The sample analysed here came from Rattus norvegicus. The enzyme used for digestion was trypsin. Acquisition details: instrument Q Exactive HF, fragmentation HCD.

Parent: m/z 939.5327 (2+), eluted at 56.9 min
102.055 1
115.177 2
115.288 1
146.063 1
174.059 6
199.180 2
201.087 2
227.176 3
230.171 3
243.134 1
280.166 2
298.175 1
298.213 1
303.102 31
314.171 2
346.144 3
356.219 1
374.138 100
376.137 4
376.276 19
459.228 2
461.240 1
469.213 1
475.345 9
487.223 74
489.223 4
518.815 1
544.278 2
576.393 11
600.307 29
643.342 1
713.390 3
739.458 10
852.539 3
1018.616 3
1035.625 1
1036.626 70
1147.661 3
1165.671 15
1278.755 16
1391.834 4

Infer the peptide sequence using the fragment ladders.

For the precursor at m/z 939.5327 in charge state 2+, the neutral mass is 1877.051 Da.

y ladder from the C-terminus, baseline water + proton = 19.018:
y1 376.276: +357.258 = K(+229.16)
y2 475.345: +99.069 = V
y3 576.393: +101.048 = T
y4 739.458: +163.065 = Y
y5 852.539: +113.081 = L/I
y7 1036.626: +184.087 = maybe P + S; order not shown
y8 1165.671: +129.045 = E
y9 1278.755: +113.084 = L/I
y10 1391.834: +113.079 = L/I
Spacing between the final y ion and MH+: 486.22 = a gap that this step does not resolve

The b series goes from the N-terminus, and its starting value is a proton (1.007):
b1 174.059: +173.052 = M with the terminal +42.01
b2 303.102: +129.043 = E
b3 374.138: +71.036 = A
b4 487.223: +113.085 = L/I
b5 600.307: +113.084 = L/I
b6 713.390: +113.083 = L/I

That gives (ac)-MEALLLE[gap 184.087]LYTVK(tmt); these steps do not settle the rest. I and L are not distinguished.

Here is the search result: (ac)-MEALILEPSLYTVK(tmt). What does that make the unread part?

The gap of 184.087 is PS, calculated 184.085.
Total: 1877.042 Da calculated, 1877.051 Da from the precursor.

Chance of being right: 99%
Ion assignments: 102.055 is E immonium | 146.063 is a1 | 174.059 is b1 | 199.180 is int. LI-28 | 201.087 is int. EA | 227.176 is int. LI | 230.171 is tag ion | 243.134 is int. LE | 280.166 is int. PSL-18 | 298.175 is int. PSL | 298.213 is int. ALI | 303.102 is b2 | 314.171 is int. EAL | 346.144 is a3 | 356.219 is int. ILE | 374.138 is b3 | 376.276 is y1 | 459.228 is a4 | 461.240 is int. PSLY | 469.213 is b4-18 | 475.345 is y2 | 487.223 is b4 | 518.815 is y7^2+ | 576.393 is y3 | 600.307 is b5 | 713.390 is b6 | 739.458 is y4 | 852.539 is y5 | 1018.616 is y7-18 | 1036.626 is y7 | 1147.661 is y8-18 | 1165.671 is y8 | 1278.755 is y9 | 1391.834 is y10